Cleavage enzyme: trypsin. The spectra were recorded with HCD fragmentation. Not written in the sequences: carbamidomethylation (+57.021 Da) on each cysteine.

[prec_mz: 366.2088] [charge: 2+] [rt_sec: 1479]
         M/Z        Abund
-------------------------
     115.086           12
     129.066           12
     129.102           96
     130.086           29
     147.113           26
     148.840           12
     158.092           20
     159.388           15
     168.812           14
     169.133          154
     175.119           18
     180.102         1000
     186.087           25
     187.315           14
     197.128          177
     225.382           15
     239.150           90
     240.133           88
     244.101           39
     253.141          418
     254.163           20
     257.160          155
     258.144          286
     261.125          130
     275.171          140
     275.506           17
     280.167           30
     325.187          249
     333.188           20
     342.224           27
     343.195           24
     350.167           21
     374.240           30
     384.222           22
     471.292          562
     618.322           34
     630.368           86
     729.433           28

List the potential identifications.
IM[+15.9949]PVQK 99%

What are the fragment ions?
{"y1": 147.113, "y2": 275.171, "y3": 374.240, "y4": 471.292, "y5": 618.322, "b2": 261.125, "y1-H2O": 129.102, "y1-NH3": 130.086, "y2-H2O": 257.160, "y2-NH3": 258.144, "b2-CH4SO": 197.128, "int(PVQ)": 325.187}

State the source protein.
Small ribosomal subunit protein uS5 (RPS2, P15880), residues 109 to 114.